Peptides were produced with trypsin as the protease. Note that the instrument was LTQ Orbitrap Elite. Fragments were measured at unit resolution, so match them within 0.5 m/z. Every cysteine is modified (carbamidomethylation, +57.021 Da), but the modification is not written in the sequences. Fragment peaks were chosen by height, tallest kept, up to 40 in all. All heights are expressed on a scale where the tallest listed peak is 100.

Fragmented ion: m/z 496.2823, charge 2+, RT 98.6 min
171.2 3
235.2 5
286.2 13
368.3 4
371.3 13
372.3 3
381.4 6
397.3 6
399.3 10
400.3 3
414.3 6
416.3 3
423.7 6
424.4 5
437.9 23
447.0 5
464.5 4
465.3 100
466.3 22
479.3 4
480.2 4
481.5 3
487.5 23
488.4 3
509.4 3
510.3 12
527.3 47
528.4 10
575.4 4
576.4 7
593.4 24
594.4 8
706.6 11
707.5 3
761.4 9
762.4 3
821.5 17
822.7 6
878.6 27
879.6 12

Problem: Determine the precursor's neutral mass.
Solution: It is 990.550 Da, since (m/z − 1.00728) × 2 gives that value.

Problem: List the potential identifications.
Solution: IGDLQPHIV
Estimated confidence: 99%

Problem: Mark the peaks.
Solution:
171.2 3 b2
235.2 5 n/a
286.2 13 b3
368.3 4 y3
371.3 13 a4
372.3 3 n/a
381.4 6 n/a
397.3 6 n/a
399.3 10 b4
400.3 3 b4 isotope
414.3 6 n/a
416.3 3 n/a
423.7 6 n/a
424.4 5 n/a
437.9 23 b8++
447.0 5 n/a
464.5 4 n/a
465.3 100 y4
466.3 22 y4 isotope
479.3 4 n/a
480.2 4 n/a
481.5 3 n/a
487.5 23 precursor-H2O++
488.4 3 n/a
509.4 3 b5-H2O
510.3 12 b5-NH3
527.3 47 b5
528.4 10 b5 isotope
575.4 4 y5-H2O
576.4 7 y5-NH3
593.4 24 y5
594.4 8 y5 isotope
706.6 11 y6
707.5 3 y6 isotope
761.4 9 b7
762.4 3 b7 isotope
821.5 17 y7
822.7 6 y7 isotope
878.6 27 y8
879.6 12 y8 isotope

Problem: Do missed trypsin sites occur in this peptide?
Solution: No.

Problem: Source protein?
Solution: Collagen alpha-3(VI) chain (COL6A3, A0A8D0XST9), residues 1001 to 1009 (shared; other genes: 97).

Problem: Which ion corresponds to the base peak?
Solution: The signal at m/z 465.3 is annotated y4: the last 4 residues (PHIV), charge 1+.